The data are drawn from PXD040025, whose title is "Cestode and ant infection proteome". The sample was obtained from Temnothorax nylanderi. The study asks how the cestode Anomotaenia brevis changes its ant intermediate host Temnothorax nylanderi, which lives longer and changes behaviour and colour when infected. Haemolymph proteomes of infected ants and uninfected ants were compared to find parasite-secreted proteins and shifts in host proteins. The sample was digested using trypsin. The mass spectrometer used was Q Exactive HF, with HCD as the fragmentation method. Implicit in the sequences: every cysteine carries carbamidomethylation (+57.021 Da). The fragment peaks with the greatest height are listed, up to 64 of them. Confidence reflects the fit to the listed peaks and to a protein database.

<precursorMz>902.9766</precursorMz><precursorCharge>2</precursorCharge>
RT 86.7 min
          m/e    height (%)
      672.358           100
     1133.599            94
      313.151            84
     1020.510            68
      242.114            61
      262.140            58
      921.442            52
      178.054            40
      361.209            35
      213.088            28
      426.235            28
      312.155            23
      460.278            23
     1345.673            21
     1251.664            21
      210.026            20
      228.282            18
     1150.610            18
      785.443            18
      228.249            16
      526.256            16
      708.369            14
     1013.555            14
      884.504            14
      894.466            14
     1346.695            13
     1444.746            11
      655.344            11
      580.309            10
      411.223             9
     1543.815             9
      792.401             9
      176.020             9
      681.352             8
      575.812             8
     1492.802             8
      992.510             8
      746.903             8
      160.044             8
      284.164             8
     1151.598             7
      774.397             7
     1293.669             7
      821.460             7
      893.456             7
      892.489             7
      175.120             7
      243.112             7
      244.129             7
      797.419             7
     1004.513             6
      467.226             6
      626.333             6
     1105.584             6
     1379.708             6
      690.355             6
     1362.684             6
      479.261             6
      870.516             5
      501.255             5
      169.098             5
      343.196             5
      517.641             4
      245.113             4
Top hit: [Acetyl]-AQALQTHEVIPDVVDK (prob. 0.99)
Formula: C79H129N21O27 | Theoretical neutral mass: 1803.9367 Da | Share of listed intensity explained: 78% | Observed mass: 1803.939 Da | Residues the ladder does not order: A1-Q2, P11-D12, D15-K16
Labelled peaks: 213.088 = int(PD); 242.114 = b2; 244.129 = y2-18; 245.113 = y2-17; 262.140 = y2; 312.155 = int(PDV); 313.151 = b3; 343.196 = y3-18; 361.209 = y3; 411.223 = int(PDVV); 426.235 = b4; 460.278 = y4; 467.226 = int(THEV); 479.261 = int(HEVI); 575.812 = y10^2+; 626.333 = y11^2+; 655.344 = b6; 672.358 = y6; 681.352 = y12-18^2+; 690.355 = y12^2+; 746.903 = y13^2+; 774.397 = b7-18; 785.443 = y7; 792.401 = b7; 884.504 = y8; 894.466 = precursor-17^2+; 921.442 = b8; 992.510 = a9; 1013.555 = y9; 1020.510 = b9; 1133.599 = b10; 1150.610 = y10; 1251.664 = y11; 1345.673 = b12; 1362.684 = y12-17; 1379.708 = y12; 1444.746 = b13; 1492.802 = y13; 1543.815 = b14